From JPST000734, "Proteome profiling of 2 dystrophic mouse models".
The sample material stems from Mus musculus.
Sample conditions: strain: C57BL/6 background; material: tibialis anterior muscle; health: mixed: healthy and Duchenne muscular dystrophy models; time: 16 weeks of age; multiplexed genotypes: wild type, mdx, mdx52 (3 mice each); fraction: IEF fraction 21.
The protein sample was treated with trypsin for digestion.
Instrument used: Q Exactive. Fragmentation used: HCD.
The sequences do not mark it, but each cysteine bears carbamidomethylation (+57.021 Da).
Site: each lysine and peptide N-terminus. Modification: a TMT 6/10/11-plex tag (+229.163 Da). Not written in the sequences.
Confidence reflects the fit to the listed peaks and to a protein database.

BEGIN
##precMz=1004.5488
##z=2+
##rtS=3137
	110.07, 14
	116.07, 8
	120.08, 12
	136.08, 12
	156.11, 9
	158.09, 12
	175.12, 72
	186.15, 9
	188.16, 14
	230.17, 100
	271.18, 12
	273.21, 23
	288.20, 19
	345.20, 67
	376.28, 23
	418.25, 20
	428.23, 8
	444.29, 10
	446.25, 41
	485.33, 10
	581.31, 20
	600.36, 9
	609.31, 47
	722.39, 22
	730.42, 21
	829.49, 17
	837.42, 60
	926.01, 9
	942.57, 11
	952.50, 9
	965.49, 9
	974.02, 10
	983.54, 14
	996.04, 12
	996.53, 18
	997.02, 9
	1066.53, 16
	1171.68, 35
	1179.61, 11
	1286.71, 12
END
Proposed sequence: DTYLDTQIVGQTGVIR (firm, 99%)
Mods: only the fixed ones
Formula: C85[13C]4H147N22[15N]O29
Bonds covered: 11 of 15
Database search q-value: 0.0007
Organism: Mus musculus
Precursor neutral mass: 2007.083 Da
Ions assigned:
136.08,Imm-Y
158.09,y1-NH3
175.12,y1
230.17,intact tag
271.18,y2-NH3
288.20,y2
345.20,b1
418.25,a2
428.23,b2-H2O
444.29,y4
446.25,b2
581.31,a3
609.31,b3
722.39,b4
730.42,y7
829.49,y8
837.42,b5
942.57,y9
996.04,p-NH3 2+
996.53,p-NH3 2+ 13C
1066.53,b7
1171.68,y11
1179.61,b8
1286.71,y12